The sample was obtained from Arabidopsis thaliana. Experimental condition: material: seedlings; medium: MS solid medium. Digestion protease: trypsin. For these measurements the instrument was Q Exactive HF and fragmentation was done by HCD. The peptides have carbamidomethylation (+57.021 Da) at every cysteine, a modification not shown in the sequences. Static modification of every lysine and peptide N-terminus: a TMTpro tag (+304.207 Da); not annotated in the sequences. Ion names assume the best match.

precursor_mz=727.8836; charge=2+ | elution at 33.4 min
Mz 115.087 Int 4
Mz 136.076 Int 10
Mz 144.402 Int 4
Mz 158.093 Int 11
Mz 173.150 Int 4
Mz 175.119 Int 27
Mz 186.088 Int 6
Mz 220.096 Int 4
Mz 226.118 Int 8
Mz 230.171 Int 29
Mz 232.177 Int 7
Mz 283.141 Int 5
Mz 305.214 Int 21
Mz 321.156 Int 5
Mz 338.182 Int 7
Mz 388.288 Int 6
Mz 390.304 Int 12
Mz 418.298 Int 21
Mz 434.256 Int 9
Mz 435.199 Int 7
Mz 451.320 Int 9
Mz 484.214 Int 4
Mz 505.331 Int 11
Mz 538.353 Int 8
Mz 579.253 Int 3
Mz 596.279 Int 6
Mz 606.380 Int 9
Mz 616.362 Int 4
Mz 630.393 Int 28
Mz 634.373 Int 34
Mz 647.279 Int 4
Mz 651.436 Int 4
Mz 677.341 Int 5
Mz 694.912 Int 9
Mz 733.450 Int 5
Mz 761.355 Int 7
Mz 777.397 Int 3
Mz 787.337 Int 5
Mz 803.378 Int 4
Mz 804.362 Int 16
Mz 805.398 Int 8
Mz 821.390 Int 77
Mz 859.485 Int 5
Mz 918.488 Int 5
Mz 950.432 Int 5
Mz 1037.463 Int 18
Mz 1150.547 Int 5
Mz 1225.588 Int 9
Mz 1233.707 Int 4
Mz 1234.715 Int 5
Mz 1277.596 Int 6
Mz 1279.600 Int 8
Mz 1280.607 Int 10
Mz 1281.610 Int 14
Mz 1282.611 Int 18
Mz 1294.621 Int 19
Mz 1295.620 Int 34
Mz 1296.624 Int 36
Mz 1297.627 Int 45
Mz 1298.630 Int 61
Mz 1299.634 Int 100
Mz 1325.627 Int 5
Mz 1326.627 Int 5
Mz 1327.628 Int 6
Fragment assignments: 175.119 y1, 338.182 y2, 596.279 y5, 821.390 y7, 950.432 y8, 1037.463 y9, 418.298 b1, 505.331 b2, 634.373 b3, 859.485 b5, 158.093 y1-NH3, 321.156 y2-NH3, 435.199 y3-NH3, 579.253 y5-NH3, 803.378 y7-H2O, 804.362 y7-NH3, 616.362 b3-H2O, 390.304 a1, 606.380 a3, 283.141 internal-PQG, 484.214 internal-PQGSN, 647.279 internal-PQGSNY, 136.076 immonium Y, 305.214 whole tag
Peptide: LSEPQGSNYR
Est. probability: 0.99
Other possibilities: -
Modified residues: only the fixed ones
Backbone bonds with an ion: 6 of 9
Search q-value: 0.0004
Observed mass: 1453.753 Da
Order not shown by the fragments: P4-Q5, G6-N8
Probably co-isolated: ENEQLSK (2+, m/z 728.42): 451.320 y1, 538.353 y2, 651.436 y3, 677.341 b3, 805.398 b4, 918.488 b5